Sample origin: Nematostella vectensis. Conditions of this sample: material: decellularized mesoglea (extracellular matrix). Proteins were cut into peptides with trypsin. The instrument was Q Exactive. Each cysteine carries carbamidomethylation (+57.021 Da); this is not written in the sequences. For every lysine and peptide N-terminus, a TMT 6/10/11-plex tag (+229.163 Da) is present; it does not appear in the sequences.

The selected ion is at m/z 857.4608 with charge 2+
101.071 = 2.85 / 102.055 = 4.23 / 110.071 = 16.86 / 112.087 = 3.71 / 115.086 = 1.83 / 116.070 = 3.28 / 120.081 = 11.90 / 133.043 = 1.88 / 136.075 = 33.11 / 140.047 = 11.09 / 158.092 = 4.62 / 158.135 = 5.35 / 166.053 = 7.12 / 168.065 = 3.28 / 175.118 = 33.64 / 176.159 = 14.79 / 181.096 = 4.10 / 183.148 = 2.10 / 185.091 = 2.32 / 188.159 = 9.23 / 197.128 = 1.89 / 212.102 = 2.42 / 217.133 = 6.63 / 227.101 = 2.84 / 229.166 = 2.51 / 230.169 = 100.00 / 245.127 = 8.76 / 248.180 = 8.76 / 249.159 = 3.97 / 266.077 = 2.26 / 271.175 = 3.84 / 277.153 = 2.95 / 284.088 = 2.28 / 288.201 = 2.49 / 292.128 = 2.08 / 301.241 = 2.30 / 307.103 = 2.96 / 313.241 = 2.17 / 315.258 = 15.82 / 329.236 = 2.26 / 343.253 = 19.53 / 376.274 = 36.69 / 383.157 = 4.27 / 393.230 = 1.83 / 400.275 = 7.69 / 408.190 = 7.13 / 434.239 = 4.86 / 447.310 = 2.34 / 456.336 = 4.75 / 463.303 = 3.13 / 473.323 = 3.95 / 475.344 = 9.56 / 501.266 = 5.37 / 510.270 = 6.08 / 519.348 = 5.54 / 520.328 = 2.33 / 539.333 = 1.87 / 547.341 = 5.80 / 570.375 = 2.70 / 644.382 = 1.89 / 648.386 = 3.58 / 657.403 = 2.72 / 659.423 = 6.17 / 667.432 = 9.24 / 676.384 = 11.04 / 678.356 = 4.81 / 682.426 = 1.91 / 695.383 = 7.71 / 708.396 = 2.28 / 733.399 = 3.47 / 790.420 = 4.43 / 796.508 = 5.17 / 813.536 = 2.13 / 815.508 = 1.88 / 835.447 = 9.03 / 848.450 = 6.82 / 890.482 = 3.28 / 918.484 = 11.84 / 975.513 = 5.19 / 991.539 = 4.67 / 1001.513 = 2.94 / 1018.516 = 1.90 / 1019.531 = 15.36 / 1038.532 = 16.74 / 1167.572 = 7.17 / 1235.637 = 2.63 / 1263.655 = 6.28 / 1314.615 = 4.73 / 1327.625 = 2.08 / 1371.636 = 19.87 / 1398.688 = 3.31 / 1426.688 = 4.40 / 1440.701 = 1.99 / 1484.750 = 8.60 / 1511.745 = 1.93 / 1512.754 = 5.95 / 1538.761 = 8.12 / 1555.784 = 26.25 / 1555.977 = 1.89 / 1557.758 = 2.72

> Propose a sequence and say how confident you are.
- LGFEGGQTPFYLR, high

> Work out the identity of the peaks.
101.071 [immonium Q], 102.055 [immonium E], 112.087 [immonium R-NH3], 120.081 [immonium F], 136.075 [immonium Y], 158.092 [y1-NH3], 175.118 [y1], 230.169 [whole tag], 271.175 [y2-NH3], 288.201 [y2], 315.258 [a1], 343.253 [b1], 400.275 [b2], 408.190 [internal PFY], 434.239 [y3-NH3], 519.348 [a3], 547.341 [b3], 648.386 [a4], 676.384 [b4], 678.356 [y5-NH3], 695.383 [y5], 733.399 [b5], 790.420 [b6], 848.450 [prec-H2O^2], 918.484 [b7], 991.539 [a8], 1001.513 [b8-H2O], 1019.531 [b8], 1038.532 [y9], 1167.572 [y10], 1263.655 [b10]

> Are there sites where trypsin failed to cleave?
No, none.

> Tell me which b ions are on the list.
b1, b2, b3, b4, b5, b6, b7, b8 and b10.